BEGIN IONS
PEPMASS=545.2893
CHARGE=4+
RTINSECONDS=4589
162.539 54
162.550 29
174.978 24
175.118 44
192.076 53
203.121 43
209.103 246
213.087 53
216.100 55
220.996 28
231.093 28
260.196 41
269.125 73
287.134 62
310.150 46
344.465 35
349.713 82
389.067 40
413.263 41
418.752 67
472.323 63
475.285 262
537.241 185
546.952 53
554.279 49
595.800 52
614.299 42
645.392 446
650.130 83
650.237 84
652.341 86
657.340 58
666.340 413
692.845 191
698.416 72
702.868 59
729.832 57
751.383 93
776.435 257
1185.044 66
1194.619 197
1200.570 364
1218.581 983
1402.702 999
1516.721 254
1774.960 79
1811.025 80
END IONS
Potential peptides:
* AHTSSVQLHEQLAMVASQIK | probable
Modified residues: none | Precursor mass error: +0.8 ppm | Explained intensity: 68% | Cleavages seen: 8 of 19 | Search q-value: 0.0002 | Protein: SEC23-interacting protein (sec23ip, A0A6P6L8B8) | Location: 866-885 | Order not fixed by the main ion series: A1-H2, S4-Q11, V15-A16, S17-Q18, I19-K20
Annotation:
y2	260.20
y4	475.29
y6	645.39
y7	776.44
b2	209.10
b3	310.15
b11	1218.58
b12++	666.34
b13	1402.70
b11-H2O	1200.57
b13-H2O++	692.85
b14-NH3	1516.72
ASQ-H2O internal	269.13
ASQ internal	287.13

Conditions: Sample from Carassius carassius. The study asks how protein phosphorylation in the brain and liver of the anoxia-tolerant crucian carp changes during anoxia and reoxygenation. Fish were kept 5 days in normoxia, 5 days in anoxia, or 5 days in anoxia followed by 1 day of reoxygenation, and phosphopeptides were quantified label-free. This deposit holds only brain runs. Recorded for this sample: material: brain; extract: phosphopeptides (TiO2 enrichment). Digest: trypsin. The instrument was Q Exactive.